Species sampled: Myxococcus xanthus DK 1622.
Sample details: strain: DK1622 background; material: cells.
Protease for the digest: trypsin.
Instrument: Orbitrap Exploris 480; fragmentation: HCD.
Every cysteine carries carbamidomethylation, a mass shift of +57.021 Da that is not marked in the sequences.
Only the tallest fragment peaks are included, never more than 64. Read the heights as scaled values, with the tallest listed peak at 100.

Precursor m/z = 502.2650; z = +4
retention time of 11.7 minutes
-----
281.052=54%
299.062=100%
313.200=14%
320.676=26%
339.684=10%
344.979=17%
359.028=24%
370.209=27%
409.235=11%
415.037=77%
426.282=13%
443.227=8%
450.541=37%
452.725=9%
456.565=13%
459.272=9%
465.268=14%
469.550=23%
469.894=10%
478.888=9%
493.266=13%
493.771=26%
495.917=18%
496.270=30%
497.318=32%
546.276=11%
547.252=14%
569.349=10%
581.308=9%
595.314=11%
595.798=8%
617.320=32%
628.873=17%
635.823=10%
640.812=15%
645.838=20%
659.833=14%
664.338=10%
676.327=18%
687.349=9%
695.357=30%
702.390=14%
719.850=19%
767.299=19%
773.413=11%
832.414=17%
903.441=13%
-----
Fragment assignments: y4 at 546.276, y5 at 617.320, y7 at 773.413, y12 2+ at 640.812, y13 2+ at 676.327, y14 2+ at 719.850, b3 at 313.200, b4 at 426.282, b5 at 497.318, b14 2+ at 645.838, b15 2+ at 695.357
Best candidate: RGVIAASAGNHAQGVAYHAR [very high, 99%]
Chemical formula: C85H136N32O25 | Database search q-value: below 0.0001 | Taxon: Myxococcus xanthus | Precursor neutral mass: 2005.031 Da | Order not fixed by the main ion series: R1-V3, G9-Q13, Y17-R20